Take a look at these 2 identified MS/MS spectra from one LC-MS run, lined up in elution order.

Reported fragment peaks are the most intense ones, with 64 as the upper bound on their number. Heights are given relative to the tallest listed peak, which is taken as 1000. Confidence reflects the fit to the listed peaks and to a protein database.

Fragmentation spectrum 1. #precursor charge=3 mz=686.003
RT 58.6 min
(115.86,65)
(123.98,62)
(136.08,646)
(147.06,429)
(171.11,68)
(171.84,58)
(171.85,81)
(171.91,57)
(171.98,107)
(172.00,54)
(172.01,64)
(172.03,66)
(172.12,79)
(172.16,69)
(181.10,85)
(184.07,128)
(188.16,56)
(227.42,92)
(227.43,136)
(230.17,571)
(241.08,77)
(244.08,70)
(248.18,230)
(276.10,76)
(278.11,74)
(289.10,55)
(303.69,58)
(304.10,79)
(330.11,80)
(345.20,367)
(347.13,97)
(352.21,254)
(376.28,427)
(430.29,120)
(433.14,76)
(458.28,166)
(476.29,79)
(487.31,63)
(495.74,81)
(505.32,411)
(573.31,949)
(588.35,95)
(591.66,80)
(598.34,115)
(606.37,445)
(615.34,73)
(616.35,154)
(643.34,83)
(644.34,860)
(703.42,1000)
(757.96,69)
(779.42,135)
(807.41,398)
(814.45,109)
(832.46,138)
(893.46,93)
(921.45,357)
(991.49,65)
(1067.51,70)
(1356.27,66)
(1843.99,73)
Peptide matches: {"[+229.1629]-DIN[+0.9840]AYNC[+71.0371]EEPTEK[+229.1629]": "probable"}
Explained peaks: 376.28 y1, 505.32 y2, 606.37 y3, 303.69 y3²⁺, 703.42 y4, 352.21 y4²⁺, 832.46 y5, 345.20 b1, 458.28 b2, 573.31 b3, 644.34 b4, 807.41 b5, 921.45 b6, 487.31 y2-H2O, 588.35 y3-H2O, 814.45 y5-H2O, 430.29 a2, 616.35 a4, 779.42 a5, 893.46 a6, 276.10 internal C[+71.0371]E-CO, 278.11 internal YN, 289.10 internal NC[+71.0371], 304.10 internal C[+71.0371]E, 433.14 internal C[+71.0371]EE, 136.08 imm Y, 230.17 intact tag

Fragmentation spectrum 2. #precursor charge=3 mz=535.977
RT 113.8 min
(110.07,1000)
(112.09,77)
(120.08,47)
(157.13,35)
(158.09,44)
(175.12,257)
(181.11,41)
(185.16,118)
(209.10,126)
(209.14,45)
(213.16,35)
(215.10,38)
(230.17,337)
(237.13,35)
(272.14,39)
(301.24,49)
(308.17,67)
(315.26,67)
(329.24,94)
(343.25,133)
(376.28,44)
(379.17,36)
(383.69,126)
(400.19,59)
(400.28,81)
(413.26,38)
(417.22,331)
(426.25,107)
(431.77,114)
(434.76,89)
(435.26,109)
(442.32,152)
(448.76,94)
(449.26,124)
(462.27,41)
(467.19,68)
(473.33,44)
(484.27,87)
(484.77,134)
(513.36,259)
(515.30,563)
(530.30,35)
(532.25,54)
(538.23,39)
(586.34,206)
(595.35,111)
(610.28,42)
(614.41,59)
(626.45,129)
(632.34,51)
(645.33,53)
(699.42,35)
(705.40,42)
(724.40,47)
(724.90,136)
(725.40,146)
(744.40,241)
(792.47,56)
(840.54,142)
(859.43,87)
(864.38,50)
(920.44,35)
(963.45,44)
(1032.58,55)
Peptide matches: {"[+229.1629]-LVAIVDVIDQNR with a sodium ion in place of a proton (+21.982 Da) (unlocalised)": "probable"}
Explained peaks: 175.12 y1, 417.22 y3, 532.25 y4, 645.33 y5, 744.40 y6, 632.34 y11²⁺, 343.25 b1, 442.32 b2, 513.36 b3, 626.45 b4, 158.09 y1-NH3, 272.14 y2-NH3, 400.19 y3-NH3, 864.38 y7-NH3, 963.45 y8-NH3, 315.26 a1, 530.30 p-NH3³⁺, 112.09 imm R-NH3, 230.17 intact tag

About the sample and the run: Source organism: Homo sapiens. Conditions of this sample: strain: HUDEP2; material: cells; mixed conditions: wild type and HBB knockout. Proteins were digested with trypsin. Fragmentation was carried out by HCD, with LTQ Orbitrap as the instrument.